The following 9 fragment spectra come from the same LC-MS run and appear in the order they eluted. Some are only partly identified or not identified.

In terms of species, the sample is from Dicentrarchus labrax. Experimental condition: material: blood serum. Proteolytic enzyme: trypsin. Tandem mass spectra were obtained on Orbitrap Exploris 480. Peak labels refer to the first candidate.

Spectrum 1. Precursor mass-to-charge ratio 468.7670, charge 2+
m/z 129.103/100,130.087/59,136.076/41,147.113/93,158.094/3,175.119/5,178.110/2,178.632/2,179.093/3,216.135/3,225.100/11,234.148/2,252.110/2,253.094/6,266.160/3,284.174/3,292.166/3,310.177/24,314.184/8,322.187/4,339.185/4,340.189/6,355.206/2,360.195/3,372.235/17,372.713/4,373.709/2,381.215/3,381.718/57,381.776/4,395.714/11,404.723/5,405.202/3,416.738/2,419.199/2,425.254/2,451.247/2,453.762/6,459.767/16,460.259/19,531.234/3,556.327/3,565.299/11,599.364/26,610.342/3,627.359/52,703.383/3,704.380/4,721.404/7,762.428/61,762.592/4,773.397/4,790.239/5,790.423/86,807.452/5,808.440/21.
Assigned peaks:
y1 +K: 147.113
y2 +Y: 310.177
y3 +A: 381.215
y5 +PS: 565.299
y6 +R: 721.404
y7²⁺ +K: 425.254
b2 +SK: 216.135
b3 +R: 372.235
b5 +PS: 556.327
b6 +A: 627.359
b6²⁺: 314.184
b7 +Y: 790.423
b7²⁺: 395.714
y1-H2O: 129.103
y1-NH3: 130.087
y2-H2O: 292.166
y6-NH3: 704.380
y7-NH3²⁺: 416.738
b3-NH3: 355.206
b7-NH3: 773.397
a6: 599.364
a7: 762.428
p-H2O²⁺: 459.767
p-NH3²⁺: 460.259
imm. Y: 136.076
What it could be:
#1 SKRPSAYK (prob. 99%)
Precursor mass error: +0.6 ppm; Backbone bonds with an ion: 6 of 7; Measured neutral mass: 935.519 Da

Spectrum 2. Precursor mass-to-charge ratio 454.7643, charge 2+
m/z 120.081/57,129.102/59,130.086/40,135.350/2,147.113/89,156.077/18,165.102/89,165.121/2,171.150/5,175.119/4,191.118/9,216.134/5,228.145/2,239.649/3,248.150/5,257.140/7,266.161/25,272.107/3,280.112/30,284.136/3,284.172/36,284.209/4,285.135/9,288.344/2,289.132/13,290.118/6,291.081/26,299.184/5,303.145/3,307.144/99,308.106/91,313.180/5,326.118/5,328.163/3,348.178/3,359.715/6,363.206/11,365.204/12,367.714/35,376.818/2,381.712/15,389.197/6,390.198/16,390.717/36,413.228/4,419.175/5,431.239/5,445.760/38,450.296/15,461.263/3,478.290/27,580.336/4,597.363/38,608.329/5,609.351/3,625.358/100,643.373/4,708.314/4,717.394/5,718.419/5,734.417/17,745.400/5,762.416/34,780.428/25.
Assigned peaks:
y1 +K: 147.113
y2 +H: 284.172
y3 +F: 431.239
b2 +RA: 228.145
b3 +H: 365.204
b4 +L: 478.290
b4²⁺: 239.649
b5 +F: 625.358
b5²⁺: 313.180
b6 +H: 762.416
b6²⁺: 381.712
y1-H2O: 129.102
y1-NH3: 130.086
y2-H2O: 266.161
y3-H2O: 413.228
b3-NH3: 348.178
b4-NH3: 461.263
b5-NH3: 608.329
b6-NH3: 745.400
a4: 450.296
a5: 597.363
a6: 734.417
p-H2O²⁺: 445.760
imm. F: 120.081
What it could be:
#1 RAHLFHK (prob. 95%)
Precursor mass error: -0.0 ppm; Backbone bonds with an ion: 5 of 6; Measured neutral mass: 907.514 Da

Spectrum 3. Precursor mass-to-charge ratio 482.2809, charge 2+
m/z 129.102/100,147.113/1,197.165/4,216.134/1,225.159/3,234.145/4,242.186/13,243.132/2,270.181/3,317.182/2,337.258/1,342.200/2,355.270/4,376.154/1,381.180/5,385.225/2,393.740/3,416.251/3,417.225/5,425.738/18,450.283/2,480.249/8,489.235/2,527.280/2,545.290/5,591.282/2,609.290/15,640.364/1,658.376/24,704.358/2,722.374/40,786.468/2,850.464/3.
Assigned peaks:
y1 +K: 147.113
y2 +S: 234.145
y3 +M(+15.99): 381.180
y4 +V: 480.249
y5 +E: 609.290
y6 +I: 722.374
y7 +K: 850.464
y7²⁺: 425.738
b2 +LK: 242.186
b3 +I: 355.270
y1-H2O: 129.102
y2-H2O: 216.134
y3-CH4SO: 317.182
y4-CH4SO: 416.251
y5-CH4SO: 545.290
y5-H2O: 591.282
y6-CH4SO: 658.376
y6-H2O: 704.358
y7-CH4SO: 786.468
y7-CH4SO²⁺: 393.740
y7-NH3²⁺: 417.225
b2-NH3: 225.159
b3-H2O: 337.258
p-CH4SO²⁺: 450.283
int IE: 243.132
int IEV: 342.200
int EVM(+15.99): 376.154
int IEVM(+15.99): 489.235
What it could be:
#1 LKIEVM(+15.99)SK (prob. 99%)
Precursor mass error: +0.2 ppm; Backbone bonds with an ion: 7 of 7; Measured neutral mass: 962.547 Da

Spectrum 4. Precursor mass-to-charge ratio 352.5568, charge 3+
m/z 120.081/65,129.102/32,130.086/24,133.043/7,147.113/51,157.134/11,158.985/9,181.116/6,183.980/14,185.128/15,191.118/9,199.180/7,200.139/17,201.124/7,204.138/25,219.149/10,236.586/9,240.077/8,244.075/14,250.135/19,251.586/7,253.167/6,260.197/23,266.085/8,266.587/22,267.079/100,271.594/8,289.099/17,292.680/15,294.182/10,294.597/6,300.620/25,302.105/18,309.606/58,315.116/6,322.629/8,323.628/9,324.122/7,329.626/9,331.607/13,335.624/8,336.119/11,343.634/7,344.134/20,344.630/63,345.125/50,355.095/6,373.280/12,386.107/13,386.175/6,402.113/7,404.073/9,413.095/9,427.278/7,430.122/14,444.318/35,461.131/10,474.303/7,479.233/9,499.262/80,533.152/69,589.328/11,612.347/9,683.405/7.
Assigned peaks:
y1 +K: 147.113
y2 +I: 260.197
y3 +L: 373.280
y4 +A: 444.318
b4: 499.262
b4²⁺: 250.135
b5 +I: 612.347
y1-H2O: 129.102
y1-NH3: 130.086
b2-NH3: 253.167
What it could be:
#1 IRNDIALIK (prob. 99%)
Precursor mass error: -1.2 ppm; Backbone bonds with an ion: 5 of 8; Measured neutral mass: 1054.649 Da

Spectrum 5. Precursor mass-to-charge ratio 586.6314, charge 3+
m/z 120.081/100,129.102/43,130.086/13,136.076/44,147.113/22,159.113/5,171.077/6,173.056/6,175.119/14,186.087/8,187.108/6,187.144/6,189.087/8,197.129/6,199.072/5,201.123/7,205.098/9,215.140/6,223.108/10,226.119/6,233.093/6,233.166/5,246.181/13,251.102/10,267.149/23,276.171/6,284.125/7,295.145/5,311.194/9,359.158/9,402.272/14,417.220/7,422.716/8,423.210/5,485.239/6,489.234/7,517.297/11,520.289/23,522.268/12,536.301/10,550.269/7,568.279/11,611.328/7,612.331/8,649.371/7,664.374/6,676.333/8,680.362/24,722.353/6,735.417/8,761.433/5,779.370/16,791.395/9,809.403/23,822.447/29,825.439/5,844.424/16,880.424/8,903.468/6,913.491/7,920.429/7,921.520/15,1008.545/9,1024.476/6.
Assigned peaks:
y1 +K: 147.113
y2 +V: 246.181
y4 +GV: 402.272
y5 +D: 517.297
y6 +Y: 680.362
y7 +E: 809.403
b2 +FK: 276.171
b3 +M(+15.99): 423.210
b5 +LI: 649.371
y1-H2O: 129.102
y1-NH3: 130.086
y7-H2O: 791.395
y8-NH3: 920.429
y9-NH3²⁺: 489.234
int DG: 173.056
int GQ: 186.087
imm. F: 120.081
imm. Y: 136.076
What it could be:
#1 FKM(+15.99)LIDGQEYDGVVK (prob. 99%)
Precursor mass error: +1.0 ppm; Backbone bonds with an ion: 9 of 14; Measured neutral mass: 1756.872 Da

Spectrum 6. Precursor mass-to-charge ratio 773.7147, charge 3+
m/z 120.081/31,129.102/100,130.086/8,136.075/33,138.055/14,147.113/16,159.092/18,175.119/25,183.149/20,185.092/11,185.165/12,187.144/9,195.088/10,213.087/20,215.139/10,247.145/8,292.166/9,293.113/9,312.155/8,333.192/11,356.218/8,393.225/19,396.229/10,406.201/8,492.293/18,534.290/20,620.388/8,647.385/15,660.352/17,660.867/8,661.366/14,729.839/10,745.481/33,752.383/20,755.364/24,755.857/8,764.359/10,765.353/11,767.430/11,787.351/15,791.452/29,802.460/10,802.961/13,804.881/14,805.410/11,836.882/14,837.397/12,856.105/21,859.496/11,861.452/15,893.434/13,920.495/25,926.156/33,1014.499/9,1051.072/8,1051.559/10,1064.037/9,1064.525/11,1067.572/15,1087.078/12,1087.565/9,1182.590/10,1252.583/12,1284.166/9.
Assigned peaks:
y1 +R: 175.119
y3 +FA: 393.225
y4 +V: 492.293
y5 +K: 620.388
y7 +GN: 791.452
y7²⁺: 396.229
y8 +E: 920.495
y9 +F: 1067.572
y10 +D: 1182.590
y12²⁺ +M(+15.99)E: 729.839
y13²⁺ +D: 787.351
y14²⁺ +V: 836.882
y15²⁺ +L: 893.434
y17²⁺ +EL: 1014.499
b2 +KY: 292.166
b4 +EL: 534.290
b10: 1252.583
y14-CH4SO²⁺: 804.881
p-CH4SO³⁺: 752.383
int ELL: 356.218
int YEL: 406.201
imm. F: 120.081
imm. Y: 136.075
What it could be:
#1 KYELLVDM(+15.99)EDFEGNKVFAR (prob. 99%)
Precursor mass error: -1.3 ppm; Backbone bonds with an ion: 13 of 18; Measured neutral mass: 2318.122 Da

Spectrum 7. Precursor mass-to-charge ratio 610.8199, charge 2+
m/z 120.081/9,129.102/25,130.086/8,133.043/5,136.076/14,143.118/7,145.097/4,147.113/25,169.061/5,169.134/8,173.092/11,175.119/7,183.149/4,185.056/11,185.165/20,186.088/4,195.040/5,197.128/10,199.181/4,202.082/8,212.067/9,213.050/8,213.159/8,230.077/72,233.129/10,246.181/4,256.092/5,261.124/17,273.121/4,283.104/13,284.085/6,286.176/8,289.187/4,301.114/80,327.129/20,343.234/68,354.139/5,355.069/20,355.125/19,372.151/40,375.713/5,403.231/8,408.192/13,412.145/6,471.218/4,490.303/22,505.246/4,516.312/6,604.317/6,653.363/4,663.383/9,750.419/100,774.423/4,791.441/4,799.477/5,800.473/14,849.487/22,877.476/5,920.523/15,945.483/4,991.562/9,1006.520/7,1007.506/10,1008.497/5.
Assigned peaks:
y1 +K: 147.113
y2 +V: 246.181
y3 +P: 343.234
y4 +F: 490.303
y5 +Y: 653.363
y6 +P: 750.419
y6²⁺: 375.713
y7 +V: 849.487
y8 +A: 920.523
y9 +A: 991.562
b2 +DN: 230.077
b3 +A: 301.114
b4 +A: 372.151
b5 +V: 471.218
y1-H2O: 129.102
y1-NH3: 130.086
b2-H2O: 212.067
b2-NH3: 213.050
b3-H2O: 283.104
b3-NH3: 284.085
b4-H2O: 354.139
b4-NH3: 355.125
a2: 202.082
a3: 273.121
int VP-CO: 169.134
int NA: 186.088
int VP: 197.128
int PY-CO: 233.129
int PY: 261.124
int PYF: 408.192
int PYFP: 505.246
int PYFPV: 604.317
imm. F: 120.081
imm. Y: 136.076
What it could be:
#1 DNAAVPYFPVK (prob. 99%)
Precursor mass error: +1.2 ppm; Backbone bonds with an ion: 9 of 10; Measured neutral mass: 1219.625 Da

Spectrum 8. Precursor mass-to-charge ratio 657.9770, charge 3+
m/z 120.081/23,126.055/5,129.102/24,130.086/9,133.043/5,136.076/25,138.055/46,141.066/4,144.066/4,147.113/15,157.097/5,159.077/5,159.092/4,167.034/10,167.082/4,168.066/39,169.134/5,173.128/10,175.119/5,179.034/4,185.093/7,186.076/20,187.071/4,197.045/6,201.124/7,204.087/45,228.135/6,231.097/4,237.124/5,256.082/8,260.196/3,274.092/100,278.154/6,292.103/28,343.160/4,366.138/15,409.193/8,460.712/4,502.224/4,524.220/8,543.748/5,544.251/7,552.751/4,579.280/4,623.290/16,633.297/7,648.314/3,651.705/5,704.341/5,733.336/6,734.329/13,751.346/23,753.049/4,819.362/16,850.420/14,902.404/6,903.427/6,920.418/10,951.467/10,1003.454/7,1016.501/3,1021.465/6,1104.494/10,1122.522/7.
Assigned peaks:
y1 +K: 147.113
y6: 734.329
y7 +W: 920.418
y7²⁺: 460.712
y9 +SP: 1104.494
y9²⁺: 552.751
y1-H2O: 129.102
y1-NH3: 130.086
y7-H2O: 902.404
y9-H2O²⁺: 543.748
b7-H2O: 850.420
imm. F: 120.081
imm. Y: 136.076
imm. W: 159.092
What it could be:
#1 YARTQFTSPWTENNEK (prob. 65%)
Measured neutral mass: 1970.909 Da

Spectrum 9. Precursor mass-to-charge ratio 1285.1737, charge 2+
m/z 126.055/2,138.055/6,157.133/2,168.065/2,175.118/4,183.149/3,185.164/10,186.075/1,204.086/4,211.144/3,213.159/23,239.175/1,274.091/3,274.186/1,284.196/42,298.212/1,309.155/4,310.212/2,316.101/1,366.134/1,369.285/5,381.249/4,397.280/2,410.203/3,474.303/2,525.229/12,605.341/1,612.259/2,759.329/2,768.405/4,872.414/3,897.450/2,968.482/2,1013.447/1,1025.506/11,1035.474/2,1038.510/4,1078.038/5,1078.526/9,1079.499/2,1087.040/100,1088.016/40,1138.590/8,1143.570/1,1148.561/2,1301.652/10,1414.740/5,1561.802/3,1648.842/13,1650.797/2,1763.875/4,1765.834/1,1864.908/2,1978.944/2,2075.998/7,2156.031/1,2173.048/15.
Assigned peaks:
y1 +R: 175.118
y2 +V: 274.186
y4 +SI: 474.303
y5 +M: 605.341
y6 +Y: 768.405
y7 +E: 897.450
y8 +A: 968.482
y9 +G: 1025.506
y10 +L: 1138.590
y11 +Y: 1301.652
y12 +L: 1414.740
y13 +F: 1561.802
y14 +S: 1648.842
y15 +D: 1763.875
y16 +T: 1864.908
y17 +N: 1978.944
y18 +P: 2075.998
y18²⁺: 1038.510
y19 +P: 2173.048
y19²⁺: 1087.040
y20²⁺ +L: 1143.570
b2 +LV: 213.159
b3 +A: 284.196
b4 +L: 397.280
y19-NH3: 2156.031
y19-H2O²⁺: 1078.038
y19-NH3²⁺: 1078.526
a2: 185.164
a4: 369.285
int LP-CO: 183.149
int LP: 211.144
int PPN: 309.155
int VALP: 381.249
int PPNT: 410.203
int PPNTD: 525.229
int PPNTDS: 612.259
What it could be:
#1 LVALPPNTDSFLYLGAEYMSIVR (prob. 99%)
Precursor mass error: +1.2 ppm; Backbone bonds with an ion: 20 of 22; Measured neutral mass: 2568.333 Da